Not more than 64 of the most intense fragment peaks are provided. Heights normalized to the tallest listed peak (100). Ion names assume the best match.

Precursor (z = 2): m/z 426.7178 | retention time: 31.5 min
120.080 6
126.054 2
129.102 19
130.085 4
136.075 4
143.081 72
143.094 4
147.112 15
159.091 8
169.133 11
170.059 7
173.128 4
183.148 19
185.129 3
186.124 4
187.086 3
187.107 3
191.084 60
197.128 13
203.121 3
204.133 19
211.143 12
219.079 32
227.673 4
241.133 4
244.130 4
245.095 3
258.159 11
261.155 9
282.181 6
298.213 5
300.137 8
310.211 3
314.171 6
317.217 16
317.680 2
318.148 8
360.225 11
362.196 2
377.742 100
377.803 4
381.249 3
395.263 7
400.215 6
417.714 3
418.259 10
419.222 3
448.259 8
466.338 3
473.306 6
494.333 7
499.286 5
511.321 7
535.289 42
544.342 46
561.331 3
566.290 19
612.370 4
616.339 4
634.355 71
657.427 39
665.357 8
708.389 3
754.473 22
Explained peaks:
m/z 147.112: y(1)
m/z 204.133: y(2)
m/z 317.217: y(3)
m/z 448.259: y(4)
m/z 535.289: y(5)
m/z 634.355: y(6)
m/z 317.680: y(6) 2+
m/z 219.079: b(2)
m/z 318.148: b(3)
m/z 129.102: y(1)-H2O
m/z 130.085: y(1)-NH3
m/z 186.124: y(2)-H2O
m/z 187.107: y(2)-NH3
m/z 616.339: y(6)-H2O
m/z 300.137: b(3)-H2O
m/z 191.084: a(2)
m/z 417.714: precursor-H2O 2+
Best match: SMVSMLGK
Estimated probability: 99%
Molecular formula: C35H65N9O11S2
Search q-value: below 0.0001
Protein match: Ubiquitin-associated protein 2-like (UBAP2L, Q14157)
Location: 337-344
Observed mass: 851.421 Da
Specificity: one end was not made by the enzyme

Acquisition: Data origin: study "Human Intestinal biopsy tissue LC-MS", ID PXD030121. The analysed material came from Homo sapiens. Experimental condition: material: colon biopsy tissue; clinical group: severe ulcerative colitis; treatment: none (no infliximab history). The enzyme used for digestion was trypsin. Mass spectrometer Orbitrap Exploris 480, fragmentation HCD.